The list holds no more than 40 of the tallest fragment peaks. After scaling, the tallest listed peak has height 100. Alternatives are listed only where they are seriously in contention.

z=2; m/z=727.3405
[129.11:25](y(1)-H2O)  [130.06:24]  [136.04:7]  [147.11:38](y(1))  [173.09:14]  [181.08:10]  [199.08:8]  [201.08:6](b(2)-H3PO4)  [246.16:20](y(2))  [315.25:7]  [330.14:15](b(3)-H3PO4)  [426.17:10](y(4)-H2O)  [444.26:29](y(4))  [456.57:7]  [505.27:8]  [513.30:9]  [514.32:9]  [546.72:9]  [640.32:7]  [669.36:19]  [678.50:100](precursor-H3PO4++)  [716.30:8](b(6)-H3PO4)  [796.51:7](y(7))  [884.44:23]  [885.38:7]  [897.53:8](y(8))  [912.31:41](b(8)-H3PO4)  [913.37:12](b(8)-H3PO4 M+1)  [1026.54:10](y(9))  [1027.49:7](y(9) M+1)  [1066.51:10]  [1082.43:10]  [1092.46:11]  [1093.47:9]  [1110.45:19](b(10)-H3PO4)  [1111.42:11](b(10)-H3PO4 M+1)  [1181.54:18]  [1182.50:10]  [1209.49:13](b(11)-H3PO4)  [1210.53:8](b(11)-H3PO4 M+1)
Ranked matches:
  S(+79.97)MEETRPVPTVK 99%
Modified residues: phosphorylation on S1
Chemical formula: C58H101N16O23PS
Share of listed intensity explained: 62%
Taxon: Mus musculus
Measured neutral mass: 1452.666 Da
Residues the ladder does not order: S1-E3, R6-V8, P9-T10

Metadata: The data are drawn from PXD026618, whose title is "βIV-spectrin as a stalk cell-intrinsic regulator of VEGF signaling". The sample material stems from Mus musculus. Sample conditions: material: endothelial cells; extract: phosphopeptide enrichment, TiO2. Spectra were acquired on Orbitrap Fusion Lumos. Fragment m/z values are accurate only to about 0.5.